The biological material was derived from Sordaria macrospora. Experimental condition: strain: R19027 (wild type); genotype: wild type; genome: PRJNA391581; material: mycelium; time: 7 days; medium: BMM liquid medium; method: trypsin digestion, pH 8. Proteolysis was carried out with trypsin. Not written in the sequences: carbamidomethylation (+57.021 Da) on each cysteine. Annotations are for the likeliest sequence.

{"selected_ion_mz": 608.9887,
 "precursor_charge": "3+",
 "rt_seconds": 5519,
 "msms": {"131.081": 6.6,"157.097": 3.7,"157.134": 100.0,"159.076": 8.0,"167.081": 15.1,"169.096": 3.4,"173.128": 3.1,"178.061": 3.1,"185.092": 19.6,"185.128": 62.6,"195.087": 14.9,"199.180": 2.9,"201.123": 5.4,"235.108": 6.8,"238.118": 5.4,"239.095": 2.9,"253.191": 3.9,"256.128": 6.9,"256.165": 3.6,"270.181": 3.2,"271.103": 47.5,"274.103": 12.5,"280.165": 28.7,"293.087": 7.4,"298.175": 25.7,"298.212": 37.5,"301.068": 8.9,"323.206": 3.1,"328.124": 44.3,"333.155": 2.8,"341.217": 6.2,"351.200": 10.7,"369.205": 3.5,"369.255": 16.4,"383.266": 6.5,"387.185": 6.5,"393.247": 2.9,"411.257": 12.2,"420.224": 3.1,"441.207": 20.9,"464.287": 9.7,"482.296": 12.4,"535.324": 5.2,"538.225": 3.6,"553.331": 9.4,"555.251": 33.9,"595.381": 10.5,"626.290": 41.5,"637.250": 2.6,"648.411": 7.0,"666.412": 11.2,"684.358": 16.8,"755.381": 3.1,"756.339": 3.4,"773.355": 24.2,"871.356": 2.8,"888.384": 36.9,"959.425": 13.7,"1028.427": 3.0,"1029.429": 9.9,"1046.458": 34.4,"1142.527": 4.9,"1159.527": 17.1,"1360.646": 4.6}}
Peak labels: {"y(2) +HD": 271.103, "y(3) +G": 328.124, "y(4) +L": 441.207, "y(5) +N": 555.251, "y(6) +A": 626.290, "y(7) +F": 773.355, "y(7)++": 387.185, "y(8) +D": 888.384, "y(9) +A": 959.425, "y(10) +S": 1046.458, "y(11) +L": 1159.527, "b(2) +AI": 185.128, "b(3) +I": 298.212, "b(4) +A": 369.255, "b(6) +PS": 553.331, "b(7) +I": 666.412, "y(5)-NH3": 538.225, "y(7)-NH3": 756.339, "y(8)-NH3": 871.356, "y(10)-H2O": 1028.427, "y(10)-NH3": 1029.429, "y(11)-NH3": 1142.527, "y(15)-H2O++": 755.381, "b(6)-H2O": 535.324, "b(7)-H2O": 648.411, "a(2)": 157.134, "int. SA-CO": 131.081, "int. PS-CO": 157.097, "int. SA": 159.076, "int. PS-H2O": 167.081, "int. AP": 169.096, "int. SI-CO": 173.128, "int. PS": 185.092, "int. GH": 195.087, "int. SI": 201.123, "int. APS-H2O": 238.118, "int. APS": 256.128, "int. SAD": 274.103, "int. PSI-H2O": 280.165, "int. PSI": 298.175, "int. FAN": 333.155, "int. PSIL": 411.257}
What it could be:
#1 AIIAPSILSADFANLGHD: confident, 99%
Modifications: none | Monoisotopic mass: 1823.9418 Da | Error: +1.4 ppm | Taxon: Sordaria macrospora | Precursor neutral mass: 1823.944 Da | Order not shown by the fragments: A1-I2, P5-S6, H17-D18